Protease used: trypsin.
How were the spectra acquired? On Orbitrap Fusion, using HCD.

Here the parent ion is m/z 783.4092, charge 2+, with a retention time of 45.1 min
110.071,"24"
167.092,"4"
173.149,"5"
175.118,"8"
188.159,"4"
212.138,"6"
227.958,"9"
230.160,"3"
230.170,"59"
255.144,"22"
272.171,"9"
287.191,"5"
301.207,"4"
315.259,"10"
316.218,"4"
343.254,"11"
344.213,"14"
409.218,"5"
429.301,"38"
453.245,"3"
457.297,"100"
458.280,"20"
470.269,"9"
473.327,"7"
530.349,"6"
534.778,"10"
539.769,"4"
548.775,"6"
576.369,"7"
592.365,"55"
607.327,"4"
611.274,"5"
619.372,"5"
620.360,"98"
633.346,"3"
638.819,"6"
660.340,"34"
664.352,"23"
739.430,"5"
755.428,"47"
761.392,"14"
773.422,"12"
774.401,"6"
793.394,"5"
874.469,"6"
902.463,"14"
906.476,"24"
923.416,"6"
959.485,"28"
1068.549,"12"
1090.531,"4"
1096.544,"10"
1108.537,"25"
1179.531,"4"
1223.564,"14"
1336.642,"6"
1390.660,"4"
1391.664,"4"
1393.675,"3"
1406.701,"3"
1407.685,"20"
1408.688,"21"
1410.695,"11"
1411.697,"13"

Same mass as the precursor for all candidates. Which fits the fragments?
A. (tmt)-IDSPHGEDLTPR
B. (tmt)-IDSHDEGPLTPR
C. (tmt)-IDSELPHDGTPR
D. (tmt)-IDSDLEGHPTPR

(tmt)-IDSDLEGHPTPR (D). How many b and y ions match? 6 for A, 6 for B, 6 for C and 17 for D.

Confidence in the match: almost certain
Fragment matches:
- 110.071: immonium H
- 175.118: y1
- 230.170: intact tag
- 255.144: y2-NH3
- 272.171: y2
- 315.259: a1
- 343.254: b1
- 453.245: y4-NH3
- 458.280: b2
- 470.269: y4
- 539.769: b8-H2O++
- 548.775: b8++
- 607.327: y5
- 638.819: b10-H2O++
- 660.340: b4
- 664.352: y6
- 773.422: b5
- 774.401: precursor-H2O++
- 793.394: y7
- 874.469: a6
- 902.463: b6
- 906.476: y8
- 959.485: b7
- 1068.549: a8
- 1090.531: y10-H2O
- 1096.544: b8
- 1108.537: y10
- 1223.564: y11